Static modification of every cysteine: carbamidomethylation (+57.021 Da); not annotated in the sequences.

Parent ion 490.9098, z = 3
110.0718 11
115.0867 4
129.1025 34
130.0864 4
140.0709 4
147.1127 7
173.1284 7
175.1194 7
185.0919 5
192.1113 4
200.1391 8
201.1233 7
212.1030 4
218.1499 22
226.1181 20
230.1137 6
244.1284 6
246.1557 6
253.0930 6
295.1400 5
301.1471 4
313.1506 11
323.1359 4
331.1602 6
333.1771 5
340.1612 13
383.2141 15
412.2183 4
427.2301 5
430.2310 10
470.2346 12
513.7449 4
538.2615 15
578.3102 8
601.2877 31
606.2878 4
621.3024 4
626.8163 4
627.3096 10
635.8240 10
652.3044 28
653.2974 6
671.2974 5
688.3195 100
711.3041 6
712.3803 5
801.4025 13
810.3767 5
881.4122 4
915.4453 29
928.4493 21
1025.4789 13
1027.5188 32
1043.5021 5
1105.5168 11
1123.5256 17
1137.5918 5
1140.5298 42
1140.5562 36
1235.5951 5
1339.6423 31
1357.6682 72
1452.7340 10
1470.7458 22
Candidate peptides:
1) QTTPQNISSMHAR (prob. 99%)
PTMs: none; Calculated mass: 1469.7045 Da; Precursor error: +2.1 ppm; Intensity explained: 47%; Bond coverage: 10 of 12; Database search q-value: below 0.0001; Protein match: Dol-P-Man:Man(5)GlcNAc(2)-PP-Dol alpha-1,3-mannosyltransferase (SMACR_03603, A0A8S9A2E4); Protein positions: 137-149; Species: Sordaria macrospora; Order not shown by the fragments: Q1-T2, S9-M10
Peak identities:
110.0718 11 Imm-H
115.0867 4 ?
129.1025 34 ?
130.0864 4 ?
140.0709 4 ?
147.1127 7 ?
173.1284 7 internal-IS-CO
175.1194 7 y1
185.0919 5 ?
192.1113 4 y3++
200.1391 8 ?
201.1233 7 internal-IS
212.1030 4 b2-H2O
218.1499 22 ?
226.1181 20 internal-PQ
230.1137 6 b2
244.1284 6 ?
246.1557 6 y2
253.0930 6 ?
295.1400 5 ?
301.1471 4 y5++
313.1506 11 b3-H2O
323.1359 4 ?
331.1602 6 b3
333.1771 5 ?
340.1612 13 internal-PQN
383.2141 15 y3
412.2183 4 ?
427.2301 5 ?
430.2310 10 ?
470.2346 12 ?
513.7449 4 y9-NH3++
538.2615 15 b5-H2O
578.3102 8 ?
601.2877 31 y5
606.2878 4 ?
621.3024 4 y11++
626.8163 4 ?
627.3096 10 internal-PQNISS
635.8240 10 ?
652.3044 28 b6-H2O
653.2974 6 ?
671.2974 5 y6-NH3
688.3195 100 y6
711.3041 6 ?
712.3803 5 ?
801.4025 13 y7
810.3767 5 ?
881.4122 4 ?
915.4453 29 y8
928.4493 21 ?
1025.4789 13 ?
1027.5188 32 ?
1043.5021 5 y9
1105.5168 11 ?
1123.5256 17 y10-NH3
1137.5918 5 ?
1140.5298 42 ?
1140.5562 36 y10
1235.5951 5 ?
1339.6423 31 ?
1357.6682 72 ?
1452.7340 10 ?
1470.7458 22 ?

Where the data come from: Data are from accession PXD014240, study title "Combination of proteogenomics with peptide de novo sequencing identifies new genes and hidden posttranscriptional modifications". Sample origin: Sordaria macrospora. Sample details: strain: R19027 (wild type); genotype: wild type; genome: PRJNA391581; material: mycelium; time: 7 days; medium: BMM liquid medium; method: trypsin digestion, pH 8. Cleavage enzyme: trypsin.